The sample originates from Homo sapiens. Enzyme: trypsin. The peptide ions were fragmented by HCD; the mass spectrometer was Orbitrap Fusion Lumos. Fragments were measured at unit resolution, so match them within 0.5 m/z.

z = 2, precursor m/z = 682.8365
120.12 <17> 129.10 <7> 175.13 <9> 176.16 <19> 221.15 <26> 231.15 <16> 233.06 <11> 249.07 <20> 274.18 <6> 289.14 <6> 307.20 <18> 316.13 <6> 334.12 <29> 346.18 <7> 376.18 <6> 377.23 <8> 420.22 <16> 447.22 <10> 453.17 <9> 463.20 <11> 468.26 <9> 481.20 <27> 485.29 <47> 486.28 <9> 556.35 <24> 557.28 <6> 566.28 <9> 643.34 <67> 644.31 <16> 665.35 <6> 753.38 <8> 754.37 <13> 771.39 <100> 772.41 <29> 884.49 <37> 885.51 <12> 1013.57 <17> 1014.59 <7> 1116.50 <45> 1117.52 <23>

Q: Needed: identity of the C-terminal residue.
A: R = arginine.

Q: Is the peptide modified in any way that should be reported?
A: No modification to report.

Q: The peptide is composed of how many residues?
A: Residues: 12.

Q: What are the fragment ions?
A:
175.13	y_1 +R
274.18	y_2 +V
485.29	y_4 +PN
556.35	y_5 +A
643.34	y_6 +S
771.39	y_7 +Q
884.49	y_8 +I
1013.57	y_9 +E
1116.50	y_10 +C
249.07	b_2 +FT
481.20	b_4 +CE
468.26	y_4-NH3
753.38	y_7-H2O
754.37	y_7-NH3
377.23	y_7-H2O(2+)
231.15	b_2-H2O
334.12	b_3-H2O
463.20	b_4-H2O
221.15	a_2
453.17	a_4
566.28	a_5
486.28	y_4 M+1
557.28	y_5 M+1
644.31	y_6 M+1
772.41	y_7 M+1
885.51	y_8 M+1
1014.59	y_9 M+1
1117.52	y_10 M+1

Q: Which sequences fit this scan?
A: {"FTCEIQSAPNVR": 0.99}

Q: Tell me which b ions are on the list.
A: b2 and b4.

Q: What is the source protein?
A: Titin (TTN, Q8WZ42), residues 4402 to 4413.